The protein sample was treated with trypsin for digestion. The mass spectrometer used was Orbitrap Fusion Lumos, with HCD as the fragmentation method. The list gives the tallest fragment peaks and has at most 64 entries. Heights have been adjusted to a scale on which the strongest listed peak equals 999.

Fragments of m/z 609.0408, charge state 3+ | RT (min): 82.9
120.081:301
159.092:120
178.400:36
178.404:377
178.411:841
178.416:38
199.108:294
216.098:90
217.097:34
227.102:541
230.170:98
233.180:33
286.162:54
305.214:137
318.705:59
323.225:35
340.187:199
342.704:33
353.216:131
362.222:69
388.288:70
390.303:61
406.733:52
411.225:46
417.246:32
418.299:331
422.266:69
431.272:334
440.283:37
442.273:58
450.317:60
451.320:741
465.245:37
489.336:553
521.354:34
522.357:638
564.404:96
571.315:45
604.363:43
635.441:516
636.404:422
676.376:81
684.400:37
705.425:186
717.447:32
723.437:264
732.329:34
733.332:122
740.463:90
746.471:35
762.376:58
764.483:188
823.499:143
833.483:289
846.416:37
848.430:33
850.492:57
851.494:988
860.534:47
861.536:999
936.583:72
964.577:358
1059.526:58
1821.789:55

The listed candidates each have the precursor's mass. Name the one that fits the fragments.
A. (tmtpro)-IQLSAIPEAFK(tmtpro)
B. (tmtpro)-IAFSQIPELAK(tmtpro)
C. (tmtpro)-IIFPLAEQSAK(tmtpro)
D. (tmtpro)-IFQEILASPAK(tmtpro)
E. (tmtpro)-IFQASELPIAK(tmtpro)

B: (tmtpro)-IAFSQIPELAK(tmtpro). b and y ions matched to peaks: 3 for A, 12 for B, 3 for C, 3 for D and 5 for E.

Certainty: confident, 99%
Fragment assignments:
Imm-F 120.081
int. PE-CO 199.108
int. SQ 216.098
int. PE 227.102
tag ion 305.214
int. IPE 340.187
a1 390.303
int. PELA 411.225
b1 418.299
y5-H2O++ 422.266
y5++ 431.272
y1 451.320
b2 489.336
y2 522.357
y3 635.441
b3 636.404
b4-H2O 705.425
b4 723.437
y4-H2O 746.471
y4 764.483
a5 823.499
b5-H2O 833.483
b5 851.494
y5 861.536
a6 936.583
b6 964.577